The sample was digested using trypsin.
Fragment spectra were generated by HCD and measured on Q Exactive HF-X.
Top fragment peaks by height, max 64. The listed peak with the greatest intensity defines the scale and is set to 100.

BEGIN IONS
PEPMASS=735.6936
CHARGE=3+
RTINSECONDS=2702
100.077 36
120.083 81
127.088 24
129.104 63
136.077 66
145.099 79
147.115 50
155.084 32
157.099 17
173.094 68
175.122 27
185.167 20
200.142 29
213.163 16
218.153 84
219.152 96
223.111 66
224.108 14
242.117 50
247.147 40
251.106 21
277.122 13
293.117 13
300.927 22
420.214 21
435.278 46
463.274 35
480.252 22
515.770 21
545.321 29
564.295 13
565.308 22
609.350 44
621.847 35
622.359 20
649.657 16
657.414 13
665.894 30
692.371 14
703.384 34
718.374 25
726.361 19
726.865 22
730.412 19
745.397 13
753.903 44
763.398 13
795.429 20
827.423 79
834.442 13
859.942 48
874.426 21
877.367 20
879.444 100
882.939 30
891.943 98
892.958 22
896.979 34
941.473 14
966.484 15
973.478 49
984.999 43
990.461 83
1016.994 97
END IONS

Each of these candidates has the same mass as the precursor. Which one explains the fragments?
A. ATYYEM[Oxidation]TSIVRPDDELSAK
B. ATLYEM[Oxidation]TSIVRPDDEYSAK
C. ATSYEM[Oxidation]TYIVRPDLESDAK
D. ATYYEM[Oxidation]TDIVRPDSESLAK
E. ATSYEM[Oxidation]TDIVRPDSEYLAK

Best fit: C

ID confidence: 99%
Marked peaks: {"y1-H2O": 129.104, "imm(Y)": 136.077, "a2": 145.099, "y1": 147.115, "b2-H2O": 155.084, "b2": 173.094, "int. IV-CO": 185.167, "y2-H2O": 200.142, "int. IV": 213.163, "y2": 218.153, "int. SY-CO": 223.111, "b3-H2O": 242.117, "int. SY": 251.106, "int. YE": 293.117, "y4": 420.214, "y9^2": 515.770, "y10^2": 565.308, "y11^2": 621.847, "y12^2": 703.384, "y13-NH3^2": 745.397, "y13^2": 753.903, "y14^2": 827.423, "y15-CH4SO^2": 859.942, "y8": 874.426, "y15-H2O^2": 882.939, "y15^2": 891.943, "y16-CH4SO^2": 941.473, "y16^2": 973.478, "y17-CH4SO^2": 984.999, "y17^2": 1016.994}